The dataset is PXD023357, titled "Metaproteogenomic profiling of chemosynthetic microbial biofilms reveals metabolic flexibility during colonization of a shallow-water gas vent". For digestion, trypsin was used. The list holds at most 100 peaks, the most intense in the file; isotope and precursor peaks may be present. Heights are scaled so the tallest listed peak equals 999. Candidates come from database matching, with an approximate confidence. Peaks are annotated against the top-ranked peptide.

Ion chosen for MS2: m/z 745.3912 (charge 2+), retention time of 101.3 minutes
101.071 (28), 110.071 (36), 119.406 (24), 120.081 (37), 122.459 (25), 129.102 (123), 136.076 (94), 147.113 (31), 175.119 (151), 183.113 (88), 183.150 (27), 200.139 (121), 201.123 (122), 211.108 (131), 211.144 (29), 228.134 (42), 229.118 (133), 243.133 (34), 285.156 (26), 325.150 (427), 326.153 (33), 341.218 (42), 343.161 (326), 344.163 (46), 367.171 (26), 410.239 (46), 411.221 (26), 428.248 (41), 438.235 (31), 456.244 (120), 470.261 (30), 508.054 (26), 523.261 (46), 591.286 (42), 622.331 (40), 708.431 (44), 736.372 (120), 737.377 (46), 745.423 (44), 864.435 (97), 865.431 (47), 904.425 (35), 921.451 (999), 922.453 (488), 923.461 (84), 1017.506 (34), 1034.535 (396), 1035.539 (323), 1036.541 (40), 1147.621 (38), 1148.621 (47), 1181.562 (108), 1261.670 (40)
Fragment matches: {"175.119": "y_1+", "523.261": "y_4+", "622.331": "y_5+", "736.372": "y_6+", "864.435": "y_7+", "921.451": "y_8+", "1034.535": "y_9+", "1147.621": "y_10+", "1261.670": "y_11+", "229.118": "b_2+", "343.161": "b_3+", "456.244": "b_4+", "904.425": "y_8-NH3+", "1017.506": "y_9-NH3+", "211.108": "b_2-H2O+", "325.150": "b_3-H2O+", "438.235": "b_4-H2O+", "201.123": "a_2+", "428.248": "a_4+", "200.139": "int. NL-CO", "228.134": "int. NL", "285.156": "int. VNA", "341.218": "int. NLL", "101.071": "Q immonium", "136.076": "Y immonium", "326.153": "b_3-H2O+ iso1", "344.163": "b_3+ iso1", "737.377": "y_6+ iso1", "865.431": "y_7+ iso1", "922.453": "y_8+ iso1", "923.461": "y_8+ iso2", "1035.539": "y_9+ iso1", "1036.541": "y_9+ iso2", "1148.621": "y_10+ iso1"}
Sequences that fit:
#1 EVNLLGQNVNAYR: near certain, 99%
Modified residues: none
Precursor error: -0.4 ppm
Bond coverage: 9 of 12
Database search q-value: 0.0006
Order not fixed by the main ion series: E1-V2, N10-Y12